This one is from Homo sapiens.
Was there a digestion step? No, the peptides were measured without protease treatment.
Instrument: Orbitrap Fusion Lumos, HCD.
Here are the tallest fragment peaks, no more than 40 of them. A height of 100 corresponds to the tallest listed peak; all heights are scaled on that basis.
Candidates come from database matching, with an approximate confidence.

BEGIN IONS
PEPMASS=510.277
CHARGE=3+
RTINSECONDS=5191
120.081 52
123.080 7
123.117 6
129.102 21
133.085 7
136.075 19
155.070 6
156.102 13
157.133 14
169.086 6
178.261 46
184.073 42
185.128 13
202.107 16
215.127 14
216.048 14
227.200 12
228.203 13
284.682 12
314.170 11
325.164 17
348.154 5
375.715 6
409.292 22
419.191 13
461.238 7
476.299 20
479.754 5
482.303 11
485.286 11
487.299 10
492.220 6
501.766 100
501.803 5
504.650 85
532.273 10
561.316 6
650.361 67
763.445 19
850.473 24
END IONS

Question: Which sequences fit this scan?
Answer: LAEFAFSLYRQLA - almost certain, 99%

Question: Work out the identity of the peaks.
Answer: 650.361 y5; 120.081 Imm-F; 850.473 y7; 136.075 Imm-Y; 763.445 y6; 157.133 a2; 185.128 b2; 419.191 int AEFA; 314.170 b3; 487.299 y4; 532.273 b5; 461.238 b4; 561.316 int LYRQ; 348.154 int AEF